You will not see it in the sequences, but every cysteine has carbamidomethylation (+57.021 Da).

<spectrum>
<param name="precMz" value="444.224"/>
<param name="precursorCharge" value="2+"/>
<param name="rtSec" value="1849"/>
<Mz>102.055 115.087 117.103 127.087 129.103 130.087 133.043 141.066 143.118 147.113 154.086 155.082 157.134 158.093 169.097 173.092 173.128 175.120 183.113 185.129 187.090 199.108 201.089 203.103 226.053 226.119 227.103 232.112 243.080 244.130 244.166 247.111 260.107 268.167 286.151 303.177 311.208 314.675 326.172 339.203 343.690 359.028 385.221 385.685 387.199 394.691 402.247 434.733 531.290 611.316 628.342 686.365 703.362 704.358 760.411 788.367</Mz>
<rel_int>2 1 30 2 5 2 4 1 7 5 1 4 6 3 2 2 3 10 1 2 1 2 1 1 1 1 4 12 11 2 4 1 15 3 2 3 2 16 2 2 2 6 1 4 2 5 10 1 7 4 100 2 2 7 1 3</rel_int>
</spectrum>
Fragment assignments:
m/z 175.120: y1
m/z 303.177: y2
m/z 402.247: y3
m/z 531.290: y4
m/z 628.342: y5
m/z 314.675: y5^2
m/z 788.367: y6
m/z 394.691: y6^2
m/z 260.107: b2
m/z 158.093: y1-NH3
m/z 286.151: y2-NH3
m/z 385.221: y3-NH3
m/z 611.316: y5-NH3
m/z 385.685: y6-H2O^2
m/z 232.112: a2
m/z 199.108: int PE-CO
m/z 227.103: int PE
m/z 326.172: int PEV
m/z 102.055: immonium E
m/z 133.043: immonium C(cam)
Proposed peptide: VCPEVQR
Confidence: confident, 99%
Mods: only the fixed ones | Molecular formula: C36H62N12O12S | Calculated monoisotopic mass: 886.4331 Da | Bonds covered: 6 of 6 | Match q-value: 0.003 | From protein: Rho guanine nucleotide exchange factor 12 (ARHGEF12, A0A8V1A4M4) | Order not shown by the fragments: none

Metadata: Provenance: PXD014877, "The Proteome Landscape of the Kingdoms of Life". The sample: organism: Gallus gallus; fraction: high-pH fraction 7. Digestion enzyme: trypsin. Fragmentation: HCD; instrument: Q Exactive.